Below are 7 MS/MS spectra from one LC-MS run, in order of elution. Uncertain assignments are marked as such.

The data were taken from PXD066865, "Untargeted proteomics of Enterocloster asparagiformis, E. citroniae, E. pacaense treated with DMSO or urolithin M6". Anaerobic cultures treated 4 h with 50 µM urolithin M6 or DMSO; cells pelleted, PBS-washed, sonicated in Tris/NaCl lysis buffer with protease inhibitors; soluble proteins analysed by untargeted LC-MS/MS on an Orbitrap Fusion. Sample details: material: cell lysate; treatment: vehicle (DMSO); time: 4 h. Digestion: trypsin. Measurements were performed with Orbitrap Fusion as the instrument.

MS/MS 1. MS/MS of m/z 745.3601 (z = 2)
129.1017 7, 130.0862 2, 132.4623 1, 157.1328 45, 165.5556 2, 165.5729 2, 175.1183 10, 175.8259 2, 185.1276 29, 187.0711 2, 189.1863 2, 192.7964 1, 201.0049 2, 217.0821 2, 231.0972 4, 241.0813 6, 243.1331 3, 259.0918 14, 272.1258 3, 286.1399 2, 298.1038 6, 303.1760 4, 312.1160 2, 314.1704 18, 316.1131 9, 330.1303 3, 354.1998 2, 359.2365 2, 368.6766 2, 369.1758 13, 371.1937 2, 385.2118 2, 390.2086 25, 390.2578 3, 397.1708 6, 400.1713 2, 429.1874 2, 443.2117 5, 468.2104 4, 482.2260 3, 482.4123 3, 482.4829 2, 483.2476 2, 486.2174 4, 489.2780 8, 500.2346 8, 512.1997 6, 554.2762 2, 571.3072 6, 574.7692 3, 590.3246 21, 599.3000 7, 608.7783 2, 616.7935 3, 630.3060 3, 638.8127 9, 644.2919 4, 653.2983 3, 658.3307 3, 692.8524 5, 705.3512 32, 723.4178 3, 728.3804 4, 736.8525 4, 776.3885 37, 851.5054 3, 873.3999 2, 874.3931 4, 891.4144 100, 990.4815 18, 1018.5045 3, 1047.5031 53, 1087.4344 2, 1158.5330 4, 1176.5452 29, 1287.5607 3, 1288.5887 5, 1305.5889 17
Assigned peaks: 175.1183 (y1 +R); 303.1760 (y2 +Q); 390.2086 (y3 +S); 489.2780 (y4 +V); 590.3246 (y5 +T); 705.3512 (y6 +D); 776.3885 (y7 +A); 891.4144 (y8 +D); 990.4815 (y9 +V); 1047.5031 (y10 +G); 1176.5452 (y11 +E); 1305.5889 (y12 +E); 653.2983 (y12(2+)); 185.1276 (b2 +AI); 314.1704 (b3 +E); 443.2117 (b4 +E); 500.2346 (b5 +G); 599.3000 (b6 +V); 873.3999 (y8-18); 874.3931 (y8-17); 1158.5330 (y11-18); 644.2919 (y12-18(2+)); 482.2260 (b5-18); 157.1328 (a2); 571.3072 (a6); 187.0711 (int. EG); 217.0821 (int. DT); 231.0972 (int. EE-28); 241.0813 (int. EE-18); 243.1331 (int. IE); 259.0918 (int. EE); 272.1258 (int. GVD); 286.1399 (int. EGV); 298.1038 (int. EEG-18); 316.1131 (int. EEG)
Ranked matches:
  AIEEGVDADTVSQR - 0.99
Calculated monoisotopic mass: 1488.7056 Da
Explained intensity: 79%
Bonds covered: 12 of 13

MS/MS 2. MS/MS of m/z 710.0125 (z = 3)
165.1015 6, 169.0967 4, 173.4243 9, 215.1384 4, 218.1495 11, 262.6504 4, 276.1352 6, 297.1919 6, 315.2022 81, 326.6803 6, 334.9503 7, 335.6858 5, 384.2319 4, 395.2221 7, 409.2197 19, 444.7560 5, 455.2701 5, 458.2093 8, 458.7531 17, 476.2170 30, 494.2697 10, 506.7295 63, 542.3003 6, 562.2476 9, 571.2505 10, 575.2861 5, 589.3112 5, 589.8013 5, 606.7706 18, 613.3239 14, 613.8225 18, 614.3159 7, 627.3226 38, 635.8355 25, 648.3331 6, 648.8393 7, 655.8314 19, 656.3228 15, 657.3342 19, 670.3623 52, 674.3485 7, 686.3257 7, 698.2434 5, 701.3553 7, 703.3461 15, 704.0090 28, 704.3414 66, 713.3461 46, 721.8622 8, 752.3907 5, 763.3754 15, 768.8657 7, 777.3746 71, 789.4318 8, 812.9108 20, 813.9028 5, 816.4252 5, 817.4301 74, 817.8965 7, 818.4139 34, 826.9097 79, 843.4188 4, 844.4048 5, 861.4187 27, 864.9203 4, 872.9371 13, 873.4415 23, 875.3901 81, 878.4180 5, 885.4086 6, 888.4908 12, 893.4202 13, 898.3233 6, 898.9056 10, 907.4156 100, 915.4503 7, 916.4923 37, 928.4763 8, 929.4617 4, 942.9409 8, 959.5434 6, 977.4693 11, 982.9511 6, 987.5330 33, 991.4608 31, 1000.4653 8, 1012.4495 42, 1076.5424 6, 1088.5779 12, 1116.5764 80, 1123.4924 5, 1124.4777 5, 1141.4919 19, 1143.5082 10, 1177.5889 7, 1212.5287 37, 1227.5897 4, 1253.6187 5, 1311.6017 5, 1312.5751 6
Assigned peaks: 218.1495 (y2 +AK); 315.2022 (y3 +P); 476.2170 (y4 +C[+58.0055]); 575.2861 (y5 +V); 703.3461 (y6 +Q); 875.3901 (y8 +GD); 1012.4495 (y9 +H); 506.7295 (y9(2+)); 1141.4919 (y10 +E); 571.2505 (y10(2+)); 1212.5287 (y11 +A); 606.7706 (y11(2+)); 1311.6017 (y12 +V); 384.2319 (b3 +RVQ); 455.2701 (b4 +A); 542.3003 (b5 +S); 670.3623 (b6 +Q); 335.6858 (b6(2+)); 817.4301 (b7 +F); 409.2197 (b7(2+)); 916.4923 (b8 +V); 458.7531 (b8(2+)); 987.5330 (b9 +A); 494.2697 (b9(2+)); 1116.5764 (b10 +E); 627.3226 (b11(2+) +H); 655.8314 (b12(2+) +G); 713.3461 (b13(2+) +D); 777.3746 (b14(2+) +Q); 826.9097 (b15(2+) +V); 907.4156 (b16(2+) +C[+58.0055]); 991.4608 (b18(2+) +PA); 297.1919 (y3-18); 458.2093 (y4-18); 1123.4924 (y10-18); 562.2476 (y10-18(2+)); 262.6504 (b5-18(2+)); 326.6803 (b6-18(2+)); 768.8657 (b14-17(2+)); 817.8965 (b15-18(2+)); 898.9056 (b16-17(2+)); 982.9511 (b18-17(2+)); 789.4318 (a7); 959.5434 (a9); 1088.5779 (a10); 704.0090 (p-18(3+)); 704.3414 (p-17(3+)); 169.0967 (int. PA); 276.1352 (int. QF)
Ranked matches:
  RVQASQFVAEHGDQVC[+58.0055]PAK - 0.90

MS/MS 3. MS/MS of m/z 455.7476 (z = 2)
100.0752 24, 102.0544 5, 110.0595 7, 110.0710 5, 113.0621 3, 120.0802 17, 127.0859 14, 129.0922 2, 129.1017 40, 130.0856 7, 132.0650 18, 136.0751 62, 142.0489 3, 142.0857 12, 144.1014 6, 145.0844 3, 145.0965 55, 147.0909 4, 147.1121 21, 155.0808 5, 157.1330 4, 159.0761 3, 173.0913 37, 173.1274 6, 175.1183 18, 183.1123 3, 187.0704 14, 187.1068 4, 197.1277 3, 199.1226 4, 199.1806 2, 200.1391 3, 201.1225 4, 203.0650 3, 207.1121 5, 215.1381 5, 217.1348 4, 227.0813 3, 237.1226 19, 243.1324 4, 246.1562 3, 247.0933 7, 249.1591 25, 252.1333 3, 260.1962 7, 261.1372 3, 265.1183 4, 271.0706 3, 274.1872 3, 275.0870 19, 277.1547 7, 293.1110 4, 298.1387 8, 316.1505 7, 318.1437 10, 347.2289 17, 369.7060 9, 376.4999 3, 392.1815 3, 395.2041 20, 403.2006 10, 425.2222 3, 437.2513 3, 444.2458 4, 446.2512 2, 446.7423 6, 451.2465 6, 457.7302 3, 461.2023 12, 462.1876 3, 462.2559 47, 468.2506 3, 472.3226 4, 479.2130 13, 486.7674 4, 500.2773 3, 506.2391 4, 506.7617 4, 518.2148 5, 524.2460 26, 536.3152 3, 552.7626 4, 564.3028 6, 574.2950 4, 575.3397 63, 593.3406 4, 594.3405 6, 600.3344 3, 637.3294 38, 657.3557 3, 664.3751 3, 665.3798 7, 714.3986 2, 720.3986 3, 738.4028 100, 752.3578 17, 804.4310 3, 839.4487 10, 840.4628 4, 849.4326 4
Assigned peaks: 147.1121 (y1 +K); 260.1962 (y2 +I); 347.2289 (y3 +S); 462.2559 (y4 +D); 575.3397 (y5 +L); 738.4028 (y6 +Y); 369.7060 (y6(2+)); 839.4487 (y7 +T); 173.0913 (b2 +AT); 129.1017 (y1-18); 130.0856 (y1-17); 444.2458 (y4-18); 720.3986 (y6-18); 155.0808 (b2-18); 318.1437 (b3-18); 145.0965 (a2); 446.7423 (p-18(2+)); 173.1274 (int. SI-28); 183.1123 (int. SI-18); 201.1225 (int. SI); 203.0650 (int. DS); 237.1226 (int. TY-28); 249.1591 (int. YL-28); 265.1183 (int. TY); 277.1547 (int. YL); 298.1387 (int. LDS-18); 316.1505 (int. LDS); 392.1815 (int. YLD); 479.2130 (int. YLDS); 136.0751 (Imm-Y)
Ranked matches:
  ATYLDSIK - 0.70
  ATYIDSIK - 0.30

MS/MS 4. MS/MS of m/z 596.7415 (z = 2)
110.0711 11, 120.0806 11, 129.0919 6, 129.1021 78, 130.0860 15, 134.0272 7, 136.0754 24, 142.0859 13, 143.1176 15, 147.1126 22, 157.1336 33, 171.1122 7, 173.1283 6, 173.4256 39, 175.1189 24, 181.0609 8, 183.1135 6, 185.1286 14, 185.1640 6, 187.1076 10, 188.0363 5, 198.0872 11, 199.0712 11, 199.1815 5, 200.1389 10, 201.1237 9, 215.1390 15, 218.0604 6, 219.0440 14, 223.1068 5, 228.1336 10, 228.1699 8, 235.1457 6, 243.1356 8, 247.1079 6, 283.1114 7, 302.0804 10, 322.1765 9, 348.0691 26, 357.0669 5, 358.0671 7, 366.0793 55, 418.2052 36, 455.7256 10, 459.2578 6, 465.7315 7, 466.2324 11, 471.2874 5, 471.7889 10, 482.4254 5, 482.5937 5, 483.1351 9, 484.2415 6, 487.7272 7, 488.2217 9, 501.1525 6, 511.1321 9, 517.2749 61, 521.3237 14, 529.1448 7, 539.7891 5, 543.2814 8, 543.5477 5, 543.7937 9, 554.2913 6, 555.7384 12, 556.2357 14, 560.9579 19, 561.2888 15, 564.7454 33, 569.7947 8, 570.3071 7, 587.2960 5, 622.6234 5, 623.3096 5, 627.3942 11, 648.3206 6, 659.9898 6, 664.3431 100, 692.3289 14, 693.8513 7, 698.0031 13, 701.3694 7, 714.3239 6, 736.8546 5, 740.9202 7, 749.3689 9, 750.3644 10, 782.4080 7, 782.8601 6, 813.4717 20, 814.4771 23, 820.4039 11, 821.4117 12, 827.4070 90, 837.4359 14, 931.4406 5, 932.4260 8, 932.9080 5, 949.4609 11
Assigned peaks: 175.1189 (y1 +R); 418.2052 (y3 +NE); 517.2749 (y4 +V); 664.3431 (y5 +F); 827.4070 (y6 +Y); 487.7272 (y7(2+) +M[+15.9949]); 219.0440 (b2 +C[+58.0055]G); 366.0793 (b3 +M[+15.9949]); 529.1448 (b4 +Y); 455.7256 (y7-64(2+)); 302.0804 (b3-64); 348.0691 (b3-18); 511.1321 (b4-18); 134.0272 (a1); 501.1525 (a4); 564.7454 (p-64(2+)); 120.0806 (Imm-F); 136.0754 (Imm-Y)
Ranked matches:
  C[+58.0055]GM[+15.9949]YFVNER - 0.90

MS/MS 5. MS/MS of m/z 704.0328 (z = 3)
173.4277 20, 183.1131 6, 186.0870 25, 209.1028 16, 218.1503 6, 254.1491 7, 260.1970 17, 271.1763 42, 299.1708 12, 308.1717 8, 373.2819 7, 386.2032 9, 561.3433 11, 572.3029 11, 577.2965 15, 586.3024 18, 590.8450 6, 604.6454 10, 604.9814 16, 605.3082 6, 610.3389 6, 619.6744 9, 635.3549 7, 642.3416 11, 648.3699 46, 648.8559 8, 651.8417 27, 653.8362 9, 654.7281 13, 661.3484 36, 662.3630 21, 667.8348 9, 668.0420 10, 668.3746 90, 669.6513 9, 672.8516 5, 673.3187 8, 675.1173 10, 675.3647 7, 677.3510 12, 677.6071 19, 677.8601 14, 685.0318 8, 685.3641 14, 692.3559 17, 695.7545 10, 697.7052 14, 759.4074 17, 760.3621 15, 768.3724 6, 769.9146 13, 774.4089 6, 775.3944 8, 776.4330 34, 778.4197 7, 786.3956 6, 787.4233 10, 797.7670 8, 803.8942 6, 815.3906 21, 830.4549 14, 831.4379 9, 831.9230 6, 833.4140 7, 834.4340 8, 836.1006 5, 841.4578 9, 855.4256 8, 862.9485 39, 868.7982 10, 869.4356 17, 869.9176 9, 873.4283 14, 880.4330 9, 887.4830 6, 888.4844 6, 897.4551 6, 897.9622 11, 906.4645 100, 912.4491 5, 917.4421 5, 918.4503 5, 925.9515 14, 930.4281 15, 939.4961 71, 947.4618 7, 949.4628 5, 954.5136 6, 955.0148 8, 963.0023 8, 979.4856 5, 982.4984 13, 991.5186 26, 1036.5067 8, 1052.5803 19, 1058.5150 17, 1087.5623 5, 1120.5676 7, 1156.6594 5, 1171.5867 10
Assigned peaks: 260.1970 (y2 +LK); 373.2819 (y3 +L); 561.3433 (y5 +GM); 648.3699 (y6 +S); 776.4330 (y7 +Q); 939.4961 (y8 +Y); 1052.5803 (y9 +L); 590.8450 (y10(2+) +K); 769.9146 (y13(2+) +KDD); 834.4340 (y14(2+) +E); 862.9485 (y15(2+) +G); 906.4645 (y16(2+) +S); 963.0023 (y17(2+) +L); 642.3416 (y17(3+)); 991.5186 (y18(2+) +G); 661.3484 (y18(3+)); 186.0870 (b3 +GAG); 299.1708 (b4 +L); 386.2032 (b5 +S); 815.3906 (b9); 930.4281 (b10 +D); 1058.5150 (b11 +K); 1171.5867 (b12 +L); 586.3024 (b12(2+)); 667.8348 (b13(2+) +Y); 803.8942 (b16(2+) +QSG); 925.9515 (b18(2+) +ML); 982.4984 (b19(2+) +L); 759.4074 (y7-17); 897.4551 (y16-18(2+)); 897.9622 (y16-17(2+)); 577.2965 (b12-18(2+)); 917.4421 (b18-17(2+)); 271.1763 (a4)
Ranked matches:
  GAGLSGEKDDKLYQSGMLLK - 0.99
Calculated monoisotopic mass: 2109.0776 Da
Explained intensity: 50%
Bonds covered: 17 of 19

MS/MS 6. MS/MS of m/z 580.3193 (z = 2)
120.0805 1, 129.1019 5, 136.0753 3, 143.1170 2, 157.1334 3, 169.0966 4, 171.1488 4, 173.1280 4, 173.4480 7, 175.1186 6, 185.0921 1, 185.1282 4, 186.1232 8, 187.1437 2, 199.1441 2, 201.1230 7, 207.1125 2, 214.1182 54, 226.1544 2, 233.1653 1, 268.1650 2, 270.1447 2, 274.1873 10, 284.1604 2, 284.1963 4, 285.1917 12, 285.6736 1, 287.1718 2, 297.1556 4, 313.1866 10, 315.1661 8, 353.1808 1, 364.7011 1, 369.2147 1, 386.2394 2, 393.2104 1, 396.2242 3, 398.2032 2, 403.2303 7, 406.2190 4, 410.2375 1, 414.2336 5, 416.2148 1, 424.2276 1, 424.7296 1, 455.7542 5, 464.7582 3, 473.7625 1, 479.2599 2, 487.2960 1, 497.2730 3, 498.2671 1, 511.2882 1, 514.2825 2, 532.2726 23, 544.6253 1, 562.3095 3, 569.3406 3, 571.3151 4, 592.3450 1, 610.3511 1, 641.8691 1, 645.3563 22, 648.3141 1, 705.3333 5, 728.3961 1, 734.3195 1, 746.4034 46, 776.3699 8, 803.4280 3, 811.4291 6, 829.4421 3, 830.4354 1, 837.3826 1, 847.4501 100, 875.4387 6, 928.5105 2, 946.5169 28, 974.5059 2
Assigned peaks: 175.1186 (y1 +R); 274.1873 (y2 +V); 403.2303 (y3 +E); 532.2726 (y4 +E); 645.3563 (y5 +L); 746.4034 (y6 +T); 847.4501 (y7 +T); 424.2276 (y7(2+)); 946.5169 (y8 +V); 473.7625 (y8(2+)); 214.1182 (b3 +GGV); 313.1866 (b4 +V); 414.2336 (b5 +T); 728.3961 (y6-18); 364.7011 (y6-18(2+)); 829.4421 (y7-18); 928.5105 (y8-18); 464.7582 (y8-18(2+)); 396.2242 (b5-18); 497.2730 (b6-18); 610.3511 (b7-18); 186.1232 (a3); 285.1917 (a4); 386.2394 (a5); 571.3151 (p-18(2+)); 171.1488 (int. VV-28); 173.1280 (int. VT-28); 199.1441 (int. VV); 201.1230 (int. VT)
Ranked matches:
  GGVVTTLEEVR - 0.99
Calculated monoisotopic mass: 1158.6245 Da
Explained intensity: 74%
Bonds covered: 8 of 10

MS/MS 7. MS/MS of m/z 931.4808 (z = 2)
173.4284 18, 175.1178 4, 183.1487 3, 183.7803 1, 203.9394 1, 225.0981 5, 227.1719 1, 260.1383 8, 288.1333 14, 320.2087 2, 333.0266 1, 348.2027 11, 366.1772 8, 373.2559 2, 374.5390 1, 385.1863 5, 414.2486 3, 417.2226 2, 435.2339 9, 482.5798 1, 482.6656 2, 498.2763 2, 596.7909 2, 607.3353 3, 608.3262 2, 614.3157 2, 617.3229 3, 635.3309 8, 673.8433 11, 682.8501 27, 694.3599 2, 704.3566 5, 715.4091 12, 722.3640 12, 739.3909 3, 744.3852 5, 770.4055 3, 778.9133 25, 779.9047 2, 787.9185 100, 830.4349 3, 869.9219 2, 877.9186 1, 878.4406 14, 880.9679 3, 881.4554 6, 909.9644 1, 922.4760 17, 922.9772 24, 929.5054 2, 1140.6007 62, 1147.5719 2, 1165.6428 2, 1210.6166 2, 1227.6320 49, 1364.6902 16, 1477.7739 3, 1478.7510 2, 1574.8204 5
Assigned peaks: 175.1178 (y1 +R); 373.2559 (y3 +VV); 715.4091 (y6 +NVE); 830.4349 (y7 +D); 929.5054 (y8 +V); 1140.6007 (y10 +PN); 1227.6320 (y11 +S); 614.3157 (y11(2+)); 1364.6902 (y12 +H); 682.8501 (y12(2+)); 1477.7739 (y13 +L); 739.3909 (y13(2+)); 1574.8204 (y14 +P); 787.9185 (y14(2+)); 288.1333 (b2 +TW); 385.1863 (b3 +P); 498.2763 (b4 +L); 635.3309 (b5 +H); 722.3640 (b6 +S); 1210.6166 (y11-17); 673.8433 (y12-18(2+)); 778.9133 (y14-18(2+)); 617.3229 (b5-18); 704.3566 (b6-18); 260.1383 (a2); 607.3353 (a5); 922.4760 (p-18(2+)); 225.0981 (int. HS); 348.2027 (int. PLH); 435.2339 (int. PLHS); 922.9772 (p-18(2+) M+1)
Ranked matches:
  TWPLHSPNVDNVEVVR - 0.99
Calculated monoisotopic mass: 1860.9482 Da
Explained intensity: 83%
Bonds covered: 10 of 15